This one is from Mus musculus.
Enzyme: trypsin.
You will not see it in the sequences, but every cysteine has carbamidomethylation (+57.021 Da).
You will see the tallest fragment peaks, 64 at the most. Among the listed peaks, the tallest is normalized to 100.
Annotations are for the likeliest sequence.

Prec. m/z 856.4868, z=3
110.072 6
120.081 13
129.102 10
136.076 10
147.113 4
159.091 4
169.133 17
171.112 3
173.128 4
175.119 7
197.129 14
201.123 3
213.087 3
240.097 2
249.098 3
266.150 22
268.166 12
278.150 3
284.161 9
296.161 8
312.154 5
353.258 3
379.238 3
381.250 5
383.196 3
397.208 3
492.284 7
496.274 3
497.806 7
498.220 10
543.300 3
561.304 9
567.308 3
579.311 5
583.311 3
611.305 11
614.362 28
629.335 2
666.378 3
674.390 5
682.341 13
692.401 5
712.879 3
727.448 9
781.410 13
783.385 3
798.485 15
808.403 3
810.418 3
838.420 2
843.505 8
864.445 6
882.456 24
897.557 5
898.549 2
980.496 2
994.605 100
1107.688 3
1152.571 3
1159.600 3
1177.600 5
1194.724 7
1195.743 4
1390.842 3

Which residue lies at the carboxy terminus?
R, that is, arginine.

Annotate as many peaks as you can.
175.12 y1 +R, 614.36 y6, 727.45 y7 +L, 798.49 y8 +A, 897.56 y9 +V, 994.61 y10 +P, 497.81 y10++, 1107.69 y11 +L, 1194.72 y12 +S, 1390.84 y14 +PV, 843.51 y17++ +PPT, 213.09 b2 +DP, 312.15 b3 +V, 498.22 b5 +GE, 611.31 b6 +I, 682.34 b7 +A, 781.41 b8 +V, 882.46 b9 +T, 1177.60 b12 +PPT, 864.45 b9-H2O, 1159.60 b12-H2O, 284.16 a3, 583.31 a6, 169.13 PV-CO internal, 171.11 AV internal, 173.13 VT-CO internal, 197.13 PV internal, 201.12 VT internal, 268.17 PVA internal, 278.15 TPP-H2O internal, 296.16 TPP internal, 381.25 LPVA internal, 383.20 PVGE internal, 397.21 TPPT internal, 492.28 PPTPV internal, 496.27 PVGEI internal, 579.31 PPTPVS internal

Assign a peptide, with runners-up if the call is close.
{"DPVGEIAVTPPTPVSLPVALPAVATR": "99%"}

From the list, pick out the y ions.
y1, y6, y7, y8, y9, y10, y11, y12, y14 and y17.

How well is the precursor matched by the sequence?
Using the theoretical m/z of 856.4863, one obtains an error of +0.6 ppm.

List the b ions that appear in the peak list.
b2, b3, b5, b6, b7, b8, b9 and b12.